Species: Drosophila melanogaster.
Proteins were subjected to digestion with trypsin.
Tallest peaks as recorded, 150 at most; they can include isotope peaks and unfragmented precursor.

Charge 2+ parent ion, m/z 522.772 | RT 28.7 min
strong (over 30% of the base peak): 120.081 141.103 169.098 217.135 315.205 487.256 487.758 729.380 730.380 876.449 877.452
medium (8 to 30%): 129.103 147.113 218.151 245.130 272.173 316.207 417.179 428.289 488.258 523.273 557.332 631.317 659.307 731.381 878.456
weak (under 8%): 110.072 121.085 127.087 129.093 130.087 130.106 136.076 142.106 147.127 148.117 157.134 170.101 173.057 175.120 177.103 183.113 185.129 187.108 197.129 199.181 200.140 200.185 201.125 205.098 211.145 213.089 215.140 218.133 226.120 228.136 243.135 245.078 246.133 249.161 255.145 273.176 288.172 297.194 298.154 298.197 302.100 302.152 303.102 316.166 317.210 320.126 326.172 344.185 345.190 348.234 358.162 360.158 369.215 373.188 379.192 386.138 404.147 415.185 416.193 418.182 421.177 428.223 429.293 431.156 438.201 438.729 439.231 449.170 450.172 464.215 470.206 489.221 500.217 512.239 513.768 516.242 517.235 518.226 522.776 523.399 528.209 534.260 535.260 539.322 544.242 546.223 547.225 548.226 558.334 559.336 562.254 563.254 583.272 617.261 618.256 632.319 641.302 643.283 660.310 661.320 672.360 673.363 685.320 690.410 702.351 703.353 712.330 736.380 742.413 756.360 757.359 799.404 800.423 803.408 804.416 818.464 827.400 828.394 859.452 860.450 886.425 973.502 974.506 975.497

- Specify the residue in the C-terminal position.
  Lysine, written K.

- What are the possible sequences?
  APFGDELPAK (confident, 99%)

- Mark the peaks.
  y1 (147.113), y2 (218.151), y3 (315.205), y4 (428.289), y5 (557.332), y6 (672.360), y7 (729.380), y8 (876.449), y8++ (438.729), y9 (973.502), y9++ (487.256), b2 (169.098), b3 (316.166), b4 (373.188), b6 (617.261), b8 (827.400), y1-H2O (129.103), y1-NH3 (130.087), y2-H2O (200.140), y2-NH3 (201.125), y3-H2O (297.194), y5-H2O (539.322), b3-H2O (298.154), b5-H2O (470.206), b7-H2O (712.330), a2 (141.103), a3 (288.172), a8 (799.404), p-H2O++ (513.768), p++ (522.776), internal-GD (173.057), internal-FG-CO (177.103), internal-FG (205.098), internal-LP (211.145), internal-EL-CO (215.140), internal-PF-CO (217.135), internal-EL (243.135), internal-DE (245.078), internal-PF (245.130), internal-GDE (302.100), internal-PFG (302.152), internal-FGD (320.126), internal-DEL (358.162), internal-GDEL (415.185), internal-PFGD (417.179), internal-FGDE (449.170), internal-PFGDE (546.223), internal-PFGDEL (659.307), imm F (120.081), imm F 13C (121.085), y1-H2O 13C (130.106), a2 13C (142.106), y1 13C (148.117), b2 13C (170.101), internal-PF 13C (246.133), y3-H2O 13C (298.197), internal-GDE 13C (303.102), y3 13C (316.207), y3 13C2 (317.210), internal-PFGD 13C (418.182), y4 13C (429.293), y8++ 13C (439.231), internal-FGDE 13C (450.172), y9++ 13C (487.758), y9++ 13C2 (488.258), internal-PFGDE 13C (547.225), internal-PFGDE 13C2 (548.226), y5 13C (558.334), y5 13C2 (559.336), internal-PFGDEL 13C (660.310), y6 13C (673.363), y7 13C (730.380), y7 13C2 (731.381), y8 13C (877.452), y8 13C2 (878.456), y9 13C (974.506)

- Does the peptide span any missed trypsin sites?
  No missed cleavages.

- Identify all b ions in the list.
  b2, b3, b4, b6 and b8.

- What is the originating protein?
  Aconitate hydratase, mitochondrial (mAcon1, Q9VIE8), residues 534 to 543.